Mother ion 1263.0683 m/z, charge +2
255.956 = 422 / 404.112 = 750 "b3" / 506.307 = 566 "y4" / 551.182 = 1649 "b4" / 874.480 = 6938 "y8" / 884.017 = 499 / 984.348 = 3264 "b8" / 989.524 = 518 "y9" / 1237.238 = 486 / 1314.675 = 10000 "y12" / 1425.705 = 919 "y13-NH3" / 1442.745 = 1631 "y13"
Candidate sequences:
- (ac)-MDDFGDNFVQPEVDPAAEFLAR, probability 0.90
Modifications: acetylation on the N-terminus
Formula: C112H161N27O38S
Calculated monoisotopic mass: 2524.1217 Da
Precursor mass error: +0.2 ppm
Share of listed intensity explained: 95%
Backbone bonds with an ion: 8 of 21
Precursor neutral mass: 2524.122 Da

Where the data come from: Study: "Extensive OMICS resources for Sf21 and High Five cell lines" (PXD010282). The study covers Spodoptera frugiperda and Trichoplusia ni. The sample: strain: High Five; material: cells; extract: tryptic peptides, high pH reversed-phase prefractionated; method: MaxQuant Andromeda peak list, HCD FTMS. Cleavage enzyme: trypsin. Peaks come from MaxQuant's processed lists, in which most multiply charged fragments are given as 1+.